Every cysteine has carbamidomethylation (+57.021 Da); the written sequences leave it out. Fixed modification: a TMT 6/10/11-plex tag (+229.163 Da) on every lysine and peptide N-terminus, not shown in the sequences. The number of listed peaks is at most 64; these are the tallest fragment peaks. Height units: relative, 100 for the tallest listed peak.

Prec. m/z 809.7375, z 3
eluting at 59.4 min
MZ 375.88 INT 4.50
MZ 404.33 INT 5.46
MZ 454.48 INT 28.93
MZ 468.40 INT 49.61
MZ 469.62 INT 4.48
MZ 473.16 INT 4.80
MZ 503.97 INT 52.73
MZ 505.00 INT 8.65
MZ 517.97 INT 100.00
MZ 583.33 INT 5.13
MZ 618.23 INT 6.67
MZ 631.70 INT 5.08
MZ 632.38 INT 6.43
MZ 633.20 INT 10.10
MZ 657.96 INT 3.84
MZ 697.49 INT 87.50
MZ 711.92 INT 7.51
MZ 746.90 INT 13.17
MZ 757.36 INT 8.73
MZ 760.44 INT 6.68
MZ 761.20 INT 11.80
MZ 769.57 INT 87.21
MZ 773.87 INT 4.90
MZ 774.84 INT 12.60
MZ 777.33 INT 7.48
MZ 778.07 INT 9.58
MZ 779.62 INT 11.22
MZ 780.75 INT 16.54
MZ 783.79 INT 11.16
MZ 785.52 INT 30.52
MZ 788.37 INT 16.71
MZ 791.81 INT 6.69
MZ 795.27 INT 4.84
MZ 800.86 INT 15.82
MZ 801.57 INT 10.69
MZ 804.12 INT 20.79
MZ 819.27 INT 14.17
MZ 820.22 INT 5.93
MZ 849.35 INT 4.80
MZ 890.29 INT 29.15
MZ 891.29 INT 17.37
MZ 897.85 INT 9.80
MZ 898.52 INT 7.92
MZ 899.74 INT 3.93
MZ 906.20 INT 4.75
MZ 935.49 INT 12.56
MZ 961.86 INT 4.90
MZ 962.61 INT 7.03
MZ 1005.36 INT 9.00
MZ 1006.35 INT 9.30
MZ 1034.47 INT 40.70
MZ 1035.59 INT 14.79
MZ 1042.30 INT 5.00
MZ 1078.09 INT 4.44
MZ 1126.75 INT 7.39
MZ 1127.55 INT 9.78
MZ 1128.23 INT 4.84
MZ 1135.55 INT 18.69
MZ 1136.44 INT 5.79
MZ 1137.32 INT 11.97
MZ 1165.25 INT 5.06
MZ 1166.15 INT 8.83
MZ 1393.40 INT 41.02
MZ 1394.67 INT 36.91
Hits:
- KYGQVPMCDAGEQCAVR	99%
Modified residues: only the fixed ones
Formula: C96[13C]8H169N27[15N]2O31S3
Theoretical neutral mass: 2426.1911 Da
Matched intensity: 57%
Bonds covered: 11 of 16
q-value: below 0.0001
Source protein: Cocaine- and amphetamine-regulated transcript protein (Cartpt, P56388)
Taxon: Mus musculus
Residues whose order the peaks leave open: K1-Y2, P6-M7, G11-E12, C14-V16
Interpreted peaks:
- 375.88: b2^2
- 404.33: b3^2
- 468.40: b4^2
- 517.97: b5^2
- 583.33: y10^2
- 631.70: b7^2
- 633.20: y5
- 697.49: y12^2
- 711.92: b8^2
- 746.90: y13^2
- 760.44: b9-H2O^2
- 769.57: b9^2
- 819.27: y7
- 820.22: y7+i
- 890.29: y8
- 891.29: y8+i
- 897.85: b12^2
- 935.49: b4
- 961.86: b13^2
- 1005.36: y9
- 1034.47: b5
- 1035.59: b5+i
- 1127.55: b16^2
- 1165.25: y10
- 1393.40: y12

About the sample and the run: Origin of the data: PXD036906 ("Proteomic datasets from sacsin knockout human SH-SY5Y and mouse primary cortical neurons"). Organism: Mus musculus. Protease used: trypsin. Ions fragmented via CID. Fragments were measured at unit resolution, so match them within 0.5 m/z.